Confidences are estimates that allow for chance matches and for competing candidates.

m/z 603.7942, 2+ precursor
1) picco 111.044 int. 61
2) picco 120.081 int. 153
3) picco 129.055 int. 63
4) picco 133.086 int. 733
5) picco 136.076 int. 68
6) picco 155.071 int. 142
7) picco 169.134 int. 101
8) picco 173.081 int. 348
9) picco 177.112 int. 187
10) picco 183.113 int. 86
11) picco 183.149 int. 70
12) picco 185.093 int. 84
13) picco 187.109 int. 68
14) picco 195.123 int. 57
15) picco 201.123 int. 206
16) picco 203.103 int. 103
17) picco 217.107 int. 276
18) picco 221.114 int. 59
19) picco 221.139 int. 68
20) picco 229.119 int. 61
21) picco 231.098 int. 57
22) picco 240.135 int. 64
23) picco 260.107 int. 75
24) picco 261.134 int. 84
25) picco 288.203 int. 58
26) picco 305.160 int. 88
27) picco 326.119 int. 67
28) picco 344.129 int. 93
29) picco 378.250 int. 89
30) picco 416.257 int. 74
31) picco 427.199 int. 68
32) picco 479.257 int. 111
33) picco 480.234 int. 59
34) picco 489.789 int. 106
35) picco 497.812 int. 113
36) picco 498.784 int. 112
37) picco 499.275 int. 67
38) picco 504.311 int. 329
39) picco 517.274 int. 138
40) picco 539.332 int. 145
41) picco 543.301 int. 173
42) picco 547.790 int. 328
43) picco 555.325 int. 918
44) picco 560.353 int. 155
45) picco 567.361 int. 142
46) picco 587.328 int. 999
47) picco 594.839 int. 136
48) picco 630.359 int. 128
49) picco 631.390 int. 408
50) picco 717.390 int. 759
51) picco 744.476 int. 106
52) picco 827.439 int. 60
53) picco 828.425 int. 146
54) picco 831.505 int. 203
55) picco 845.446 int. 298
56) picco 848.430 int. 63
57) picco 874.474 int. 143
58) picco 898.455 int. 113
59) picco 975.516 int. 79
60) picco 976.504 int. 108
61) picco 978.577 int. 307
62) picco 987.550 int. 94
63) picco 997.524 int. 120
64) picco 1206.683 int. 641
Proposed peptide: ETMQSLNDRL
Chance of being right: 99%
Modified residues: none
Elemental formula: C48H83N15O19S
Error: +2.3 ppm
Explained intensity: 16%
Bonds covered: 6 of 9
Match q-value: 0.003
Peak assignments: 288.203 (y2); 517.274 (y4); 630.359 (y5); 717.390 (y6); 845.446 (y7); 231.098 (b2); 827.439 (y7-H2O); 828.425 (y7-NH3); 480.234 (y8-NH3^2); 344.129 (b3-H2O); 203.103 (a2)

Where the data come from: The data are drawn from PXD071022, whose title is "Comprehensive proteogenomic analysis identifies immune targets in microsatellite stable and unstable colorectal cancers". Organism of origin: Homo sapiens. Experimental condition: material: primary tumor tissue (colon); clinical group: colorectal adenocarcinoma; extract: HLA class I peptides (W6/32 immunoprecipitation). No protease digestion was performed before the peptides were measured. Acquisition was done on Orbitrap Ascend.